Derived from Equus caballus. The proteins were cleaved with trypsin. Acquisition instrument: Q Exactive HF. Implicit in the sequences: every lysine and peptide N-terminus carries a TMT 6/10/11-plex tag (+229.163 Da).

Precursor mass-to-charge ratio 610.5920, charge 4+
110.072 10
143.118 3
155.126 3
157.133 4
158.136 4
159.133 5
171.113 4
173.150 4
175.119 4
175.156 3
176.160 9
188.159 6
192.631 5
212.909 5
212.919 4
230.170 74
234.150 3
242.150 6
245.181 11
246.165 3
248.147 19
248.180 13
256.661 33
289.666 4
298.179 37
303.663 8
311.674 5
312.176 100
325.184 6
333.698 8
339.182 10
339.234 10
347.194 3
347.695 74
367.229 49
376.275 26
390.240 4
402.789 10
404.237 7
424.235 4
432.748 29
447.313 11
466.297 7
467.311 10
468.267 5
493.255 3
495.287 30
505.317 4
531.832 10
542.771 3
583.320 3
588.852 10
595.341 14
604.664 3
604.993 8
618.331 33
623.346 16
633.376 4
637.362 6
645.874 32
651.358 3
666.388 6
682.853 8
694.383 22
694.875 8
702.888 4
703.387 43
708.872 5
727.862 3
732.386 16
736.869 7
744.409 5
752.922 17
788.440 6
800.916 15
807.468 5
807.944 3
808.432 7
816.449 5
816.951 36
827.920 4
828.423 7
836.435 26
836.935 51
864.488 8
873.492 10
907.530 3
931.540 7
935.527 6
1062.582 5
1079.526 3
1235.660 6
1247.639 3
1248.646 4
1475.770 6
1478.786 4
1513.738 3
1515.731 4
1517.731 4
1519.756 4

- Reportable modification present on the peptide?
  Modifications to report: none.

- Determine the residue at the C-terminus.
  Residue: lysine (K).

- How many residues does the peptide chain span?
  Its length is 16 residues.

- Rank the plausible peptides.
  HQQALGAVDNNEEKAK (99%)

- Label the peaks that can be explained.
  y1 +K (376.275), y2 +A (447.313), y3^2+ +K (402.789), y4^2+ +E (467.311), y5^2+ +E (531.832), y6^2+ +N (588.852), y7^2+ +N (645.874), y8^2+ +D (703.387), y9^2+ +V (752.922), y10^2+ +A (788.440), y11^2+ +G (816.951), y12^2+ +L (873.492), b1 +H (367.229), b2 +Q (495.287), b2^2+ (248.147), b3 +Q (623.346), b3^2+ (312.176), b4 +A (694.383), b4^2+ (347.695), b5 +L (807.468), b5^2+ (404.237), b6 +G (864.488), b6^2+ (432.748), b7 +A (935.527), b7^2+ (468.267), y7-NH3^2+ (637.362), y8-NH3^2+ (694.875), y9-NH3^2+ (744.409), y11-H2O^2+ (807.944), y11-NH3^2+ (808.432), b3-NH3^2+ (303.663), b4-NH3^2+ (339.182), b6-NH3^2+ (424.235), a1 (339.234), a4 (666.388), a7 (907.530), internal LG-CO (143.118), internal LG (171.113), internal ALG (242.150), imm(H) (110.072), tag ion (230.170)